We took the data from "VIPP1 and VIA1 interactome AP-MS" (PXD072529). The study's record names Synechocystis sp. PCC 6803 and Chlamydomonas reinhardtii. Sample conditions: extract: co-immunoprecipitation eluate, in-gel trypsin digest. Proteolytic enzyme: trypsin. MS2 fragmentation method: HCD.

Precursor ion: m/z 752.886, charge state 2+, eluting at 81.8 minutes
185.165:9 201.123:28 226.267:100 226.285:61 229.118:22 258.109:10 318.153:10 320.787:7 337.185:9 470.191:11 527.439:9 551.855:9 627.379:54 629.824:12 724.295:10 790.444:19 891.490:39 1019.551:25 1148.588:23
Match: DLQEQTYPEILR, 0.99
Modifications: none | Chemical formula: C66H105N17O23 | Share of listed intensity explained: 50% | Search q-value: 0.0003 | Organism: Chlamydomonas reinhardtii | Observed mass: 1503.757 Da | Order taken from the database: D1-L2, P8-R12
Assigned peaks: 627.379 is y_5 | 790.444 is y_6 | 891.490 is y_7 | 1019.551 is y_8 | 1148.588 is y_9 | 229.118 is b_2 | 629.824 is y_10-H2O 2+ | 201.123 is a_2 | 258.109 is internal QE